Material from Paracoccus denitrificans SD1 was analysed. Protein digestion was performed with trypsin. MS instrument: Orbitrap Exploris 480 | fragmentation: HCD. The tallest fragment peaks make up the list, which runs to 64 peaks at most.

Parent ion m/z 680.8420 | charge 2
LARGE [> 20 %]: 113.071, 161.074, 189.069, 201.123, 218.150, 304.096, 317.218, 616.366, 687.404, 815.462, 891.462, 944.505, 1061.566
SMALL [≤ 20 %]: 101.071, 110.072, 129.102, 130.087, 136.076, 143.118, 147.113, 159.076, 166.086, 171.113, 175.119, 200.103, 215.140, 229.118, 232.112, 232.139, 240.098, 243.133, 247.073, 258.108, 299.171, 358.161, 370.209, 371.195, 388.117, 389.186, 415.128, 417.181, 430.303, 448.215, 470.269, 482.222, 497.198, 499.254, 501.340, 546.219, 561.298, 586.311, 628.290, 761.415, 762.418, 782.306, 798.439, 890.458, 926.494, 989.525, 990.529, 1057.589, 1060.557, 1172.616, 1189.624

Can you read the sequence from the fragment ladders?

Charge 2+ and m/z 680.8420 put the neutral mass of the precursor at 1359.669 Da.

The y ions, taken from the C-terminus, build up from water plus a proton (19.018):
y1 147.113: +128.095 = K
y2 218.150: +71.037 = A
y3 317.218: +99.068 = V
y4 430.303: +113.085 = L/I
y5 501.340: +71.037 = A
y6 616.366: +115.026 = D
y7 687.404: +71.038 = A
y8 815.462: +128.058 = Q
y9 944.505: +129.043 = E
y10 1057.589: +113.084 = L/I
y11 1172.616: +115.027 = D
From the end of the y ladder to the whole peptide (MH+): 188.06 = a gap that fits G + M, or S + T (order open)

Starting from a proton (1.007), the b series reads from the N-terminus:
b2 189.069: +188.062 = a gap that fits G + M, or S + T (order open)
b3 304.096: +115.027 = D
b4 417.181: +113.085 = L/I
b5 546.219: +129.038 = E

Result: <188.062>DLEQADALVAK, incomplete where a mass is shown. Read L as L or I.

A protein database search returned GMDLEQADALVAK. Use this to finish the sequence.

GM weighs 188.062, for the gap of 188.062.
Peptide mass: 1359.670 Da (calculated).

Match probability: 0.99
Assigned peaks: 147.113 = y1+; 218.150 = y2+; 317.218 = y3+; 430.303 = y4+; 501.340 = y5+; 616.366 = y6+; 687.404 = y7+; 815.462 = y8+; 944.505 = y9+; 1057.589 = y10+; 1172.616 = y11+; 189.069 = b2+; 304.096 = b3+; 417.181 = b4+; 546.219 = b5+; 129.102 = y1-H2O+; 130.087 = y1-NH3+; 201.123 = y2-NH3+; 798.439 = y8-NH3+; 926.494 = y9-H2O+; 161.074 = a2+; 389.186 = a4+; 143.118 = int VA-CO; 171.113 = int VA; 200.103 = int QA; 215.140 = int LE-CO; 229.118 = int DL; 240.098 = int EQ-H2O; 243.133 = int LE; 247.073 = int MD; 258.108 = int EQ; 358.161 = int DLE; 371.195 = int LEQ; 101.071 = imm Q